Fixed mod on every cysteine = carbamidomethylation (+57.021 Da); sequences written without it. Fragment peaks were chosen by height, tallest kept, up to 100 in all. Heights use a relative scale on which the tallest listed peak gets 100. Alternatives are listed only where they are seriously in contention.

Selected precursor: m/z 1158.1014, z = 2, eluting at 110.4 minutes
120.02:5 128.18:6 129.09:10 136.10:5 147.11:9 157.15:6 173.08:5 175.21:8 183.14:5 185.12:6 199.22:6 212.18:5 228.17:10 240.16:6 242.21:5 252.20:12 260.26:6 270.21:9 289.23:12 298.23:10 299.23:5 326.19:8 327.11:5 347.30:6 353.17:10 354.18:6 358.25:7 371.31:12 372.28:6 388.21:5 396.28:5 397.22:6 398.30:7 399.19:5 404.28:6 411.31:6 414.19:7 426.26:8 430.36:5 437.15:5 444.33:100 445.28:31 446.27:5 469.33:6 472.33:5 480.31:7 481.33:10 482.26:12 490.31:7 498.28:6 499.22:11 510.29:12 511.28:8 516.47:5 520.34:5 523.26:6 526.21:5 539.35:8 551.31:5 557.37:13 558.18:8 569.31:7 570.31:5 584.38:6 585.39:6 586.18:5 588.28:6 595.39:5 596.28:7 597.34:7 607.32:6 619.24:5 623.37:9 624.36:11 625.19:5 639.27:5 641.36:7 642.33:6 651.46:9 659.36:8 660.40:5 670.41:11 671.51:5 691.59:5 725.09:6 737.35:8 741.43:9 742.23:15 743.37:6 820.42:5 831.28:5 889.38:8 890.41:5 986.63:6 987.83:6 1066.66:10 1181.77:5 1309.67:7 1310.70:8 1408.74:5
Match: [+42.0106]-INTQCTFVENPLDALIPSLK
Estimated confidence: fairly high
Alternative assignments: none in contention
PTMs: acetylation on the N-terminus
Calculated monoisotopic mass: 2314.1879 Da
Explained intensity: 44%
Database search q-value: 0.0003
Observed mass: 2314.188 Da
Peak labels: 444.33 -> y4, 445.28 -> y4 iso1, 742.23 -> b6-H2O, 557.37 -> y5, 371.31 -> b3, 482.26 -> b4-NH3, 252.20 -> b2-H2O, 499.22 -> b4, 670.41 -> y6, 481.33 -> b4-H2O, 353.17 -> b3-H2O, 1066.66 -> y10, 129.09 -> y1-H2O, 270.21 -> b2, 741.43 -> y7, 147.11 -> y1, 659.36 -> b5, 889.38 -> b7-H2O, 426.26 -> y4-H2O, 539.35 -> y5-H2O, 641.36 -> b5-H2O, 1309.67 -> y12, 347.30 -> y3, 260.26 -> y2, 128.18 -> a1, 120.02 -> immonium F, 1408.74 -> y13, 671.51 -> y6 iso1

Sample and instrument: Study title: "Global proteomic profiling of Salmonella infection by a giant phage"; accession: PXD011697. Organism of origin: Salmonella phage SPN3US. Conditions of this sample: material: cells; medium: M9CA medium with glucose. Digest: trypsin. Instrument: Orbitrap Fusion Lumos. Fragments were measured at unit resolution, so match them within 0.5 m/z.